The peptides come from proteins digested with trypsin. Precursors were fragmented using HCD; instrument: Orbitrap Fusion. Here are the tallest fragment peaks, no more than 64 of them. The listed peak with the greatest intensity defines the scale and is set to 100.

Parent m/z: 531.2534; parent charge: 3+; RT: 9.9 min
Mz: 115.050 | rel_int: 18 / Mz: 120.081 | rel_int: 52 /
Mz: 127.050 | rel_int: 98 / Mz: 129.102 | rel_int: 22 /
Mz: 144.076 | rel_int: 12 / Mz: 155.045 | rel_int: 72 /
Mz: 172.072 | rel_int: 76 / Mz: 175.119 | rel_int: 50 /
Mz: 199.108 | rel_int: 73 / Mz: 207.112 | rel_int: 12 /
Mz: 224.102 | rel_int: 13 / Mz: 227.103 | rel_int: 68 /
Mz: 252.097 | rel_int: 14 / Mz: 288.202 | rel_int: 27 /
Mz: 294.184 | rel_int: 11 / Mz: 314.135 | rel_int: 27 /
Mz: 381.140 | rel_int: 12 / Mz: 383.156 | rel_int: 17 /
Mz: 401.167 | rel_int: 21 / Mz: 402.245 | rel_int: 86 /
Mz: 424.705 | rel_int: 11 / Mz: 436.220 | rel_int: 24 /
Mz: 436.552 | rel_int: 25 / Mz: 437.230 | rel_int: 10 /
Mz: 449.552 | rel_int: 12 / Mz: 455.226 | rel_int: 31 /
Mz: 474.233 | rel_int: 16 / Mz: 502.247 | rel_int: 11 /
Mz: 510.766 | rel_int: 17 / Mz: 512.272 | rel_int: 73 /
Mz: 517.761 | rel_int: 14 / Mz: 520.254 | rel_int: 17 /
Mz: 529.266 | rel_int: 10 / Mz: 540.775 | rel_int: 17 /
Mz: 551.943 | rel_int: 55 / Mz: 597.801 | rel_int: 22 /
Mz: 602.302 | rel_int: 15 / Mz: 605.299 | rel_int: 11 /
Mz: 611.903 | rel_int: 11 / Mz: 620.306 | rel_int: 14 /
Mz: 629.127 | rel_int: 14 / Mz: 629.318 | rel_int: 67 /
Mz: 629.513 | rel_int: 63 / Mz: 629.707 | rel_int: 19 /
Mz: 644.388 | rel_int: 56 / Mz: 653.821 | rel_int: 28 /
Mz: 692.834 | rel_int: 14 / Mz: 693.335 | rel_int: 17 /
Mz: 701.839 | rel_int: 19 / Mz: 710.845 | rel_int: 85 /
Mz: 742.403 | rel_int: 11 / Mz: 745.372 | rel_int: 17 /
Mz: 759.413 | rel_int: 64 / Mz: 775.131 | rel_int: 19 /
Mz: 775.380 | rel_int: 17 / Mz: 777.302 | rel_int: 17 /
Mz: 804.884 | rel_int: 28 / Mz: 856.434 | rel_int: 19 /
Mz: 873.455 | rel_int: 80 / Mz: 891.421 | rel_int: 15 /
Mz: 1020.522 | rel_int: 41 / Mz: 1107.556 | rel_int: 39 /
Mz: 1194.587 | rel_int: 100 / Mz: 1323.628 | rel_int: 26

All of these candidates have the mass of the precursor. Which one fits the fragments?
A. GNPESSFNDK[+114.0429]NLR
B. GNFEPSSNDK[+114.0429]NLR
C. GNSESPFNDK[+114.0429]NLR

Answer: A
Matched b and y fragment ions: 15 for A, 9 for B and 11 for C.

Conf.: almost certain
Identified fragments: y1 at 175.12; y2 at 288.20; y3 at 402.25; y4 at 644.39; y5 at 759.41; y6 at 873.46; y6(2+) at 437.23; y7 at 1020.52; y7(2+) at 510.77; y8 at 1107.56; y9 at 1194.59; y9(2+) at 597.80; y10 at 1323.63; y11(2+) at 710.85; y11(3+) at 474.23; b2 at 172.07; y6-NH3 at 856.43; y7-NH3(2+) at 502.25; y11-H2O(2+) at 701.84; b2-NH3 at 155.05; b3-NH3 at 252.10; b4-NH3 at 381.14; a2 at 144.08; int. PE-CO at 199.11; int. PE at 227.10; int. PES at 314.14; int. PESS at 401.17; imm. F at 120.08